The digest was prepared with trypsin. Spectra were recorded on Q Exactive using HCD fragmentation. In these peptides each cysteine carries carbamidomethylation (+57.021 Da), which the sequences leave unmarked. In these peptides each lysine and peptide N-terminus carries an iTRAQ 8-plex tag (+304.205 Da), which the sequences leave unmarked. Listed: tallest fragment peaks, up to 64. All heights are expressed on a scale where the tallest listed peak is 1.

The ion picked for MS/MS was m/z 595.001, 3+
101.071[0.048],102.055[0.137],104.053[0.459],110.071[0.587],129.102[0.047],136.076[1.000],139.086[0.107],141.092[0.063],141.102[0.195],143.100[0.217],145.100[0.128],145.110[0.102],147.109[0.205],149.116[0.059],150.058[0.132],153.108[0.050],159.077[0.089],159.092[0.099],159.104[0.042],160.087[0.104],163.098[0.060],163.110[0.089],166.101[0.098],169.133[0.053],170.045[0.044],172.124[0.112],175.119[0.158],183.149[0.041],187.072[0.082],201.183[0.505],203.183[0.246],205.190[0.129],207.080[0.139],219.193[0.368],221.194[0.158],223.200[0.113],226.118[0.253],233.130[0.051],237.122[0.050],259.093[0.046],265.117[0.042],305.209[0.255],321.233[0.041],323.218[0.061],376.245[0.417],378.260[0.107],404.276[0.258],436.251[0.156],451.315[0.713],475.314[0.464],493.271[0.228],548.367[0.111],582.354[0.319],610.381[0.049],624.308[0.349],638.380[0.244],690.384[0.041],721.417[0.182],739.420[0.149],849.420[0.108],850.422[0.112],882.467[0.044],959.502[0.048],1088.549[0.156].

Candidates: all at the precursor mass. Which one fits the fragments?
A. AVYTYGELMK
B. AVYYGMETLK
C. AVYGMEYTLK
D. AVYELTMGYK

The answer is A, AVYTYGELMK.

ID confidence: 0.99
Ion assignments: 451.315 is y(1), 582.354 is y(2), 376.245 is b(1), 475.314 is b(2), 638.380 is b(3), 739.420 is b(4), 959.502 is b(6), 1088.549 is b(7), 721.417 is b(4)-H2O, 610.381 is a(3), 102.055 is immonium E, 104.053 is immonium M, 136.076 is immonium Y, 305.209 is tag ion